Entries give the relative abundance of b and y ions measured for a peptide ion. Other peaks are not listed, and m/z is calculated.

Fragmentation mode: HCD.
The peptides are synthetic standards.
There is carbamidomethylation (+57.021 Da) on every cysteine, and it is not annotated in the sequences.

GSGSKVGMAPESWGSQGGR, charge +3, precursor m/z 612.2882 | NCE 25
175.119	8	y1
374.180	13	y7++
417.220	9	y4
417.696	13	y8++
436.718	9	b10++
501.240	6	b11++
504.252	18	y5
530.744	70	y10++
544.756	10	b12++
561.274	100	y6
566.263	7	y11++
637.795	8	b13++
704.340	11	b8
747.353	66	y7
775.377	75	b9
834.385	31	y8
963.428	8	y9
1001.472	14	b11
1060.481	11	y10
1088.504	23	b12

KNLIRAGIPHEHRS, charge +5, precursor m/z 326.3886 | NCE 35
106.050	2	y1
243.145	3	b2
254.793	7	y6+++
262.151	12	y2
313.211	3	b5++
333.159	100	y5++
356.229	5	b3
377.240	25	b7++
381.686	52	y6++
387.207	3	y10+++
399.210	57	y3
424.902	12	y11+++
528.253	75	y4
665.311	34	y5
762.364	3	y6

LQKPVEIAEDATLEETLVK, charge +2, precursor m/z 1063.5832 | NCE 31
147.113	12	y1
242.150	100	b2
246.181	12	y2
359.265	8	y3
370.245	7	b3
460.313	13	y4
467.298	4	b4
566.366	6	b5
589.356	11	y5
695.409	10	b6
718.398	12	y6
808.493	8	b7
831.482	9	y7
878.964	8	y16++
932.530	7	y8
943.012	36	y17++
1003.567	16	y9
1118.594	14	y10
1247.637	18	y11
1318.674	31	y12
1408.768	6	b13
1431.758	16	y13
1560.800	13	y14
1659.869	5	y15
1756.922	59	y16

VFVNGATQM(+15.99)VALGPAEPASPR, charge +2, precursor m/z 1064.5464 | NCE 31
175.119	3	y1
247.144	25	b2
272.172	20	y2
346.213	4	b3
359.204	11	y3
430.241	2	y4
460.255	2	b4
517.277	2	b5
527.294	90	y5
588.314	3	b6
656.336	10	y6
656.340	10	y13++
689.362	2	b7
720.369	1	y14++
727.373	2	y7
806.412	1	y16++
817.420	4	b8
824.426	43	y8
881.448	100	y9
964.456	6	b9
994.532	41	y10
1063.524	3	b10
1065.569	57	y11
1134.561	3	b11
1164.637	24	y12
1304.667	1	b13
1311.673	10	y13
1439.731	6	y14
1540.779	9	y15
1611.816	2	y16
1668.837	4	y17
1782.880	2	y18

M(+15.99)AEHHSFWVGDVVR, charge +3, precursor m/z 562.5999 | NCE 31
175.119	8	y1
219.080	4	b2
274.187	3	y2
311.624	1	b5++
322.690	1	y6++
348.122	1	b3
355.140	9	b6++
373.256	21	y3
415.730	4	y7++
428.674	9	b7++
485.181	3	b4
488.283	10	y4
521.714	17	b8++
545.304	100	y5
571.248	7	b9++
601.309	2	y10++
622.240	5	b5
644.373	48	y6
657.272	2	b11++
669.839	2	y11++
709.272	6	b6
734.360	1	y12++
769.879	4	y13++
830.452	30	y7
856.341	17	b7
977.520	7	y8
1042.420	7	b8
1064.552	6	y9
1201.611	1	y10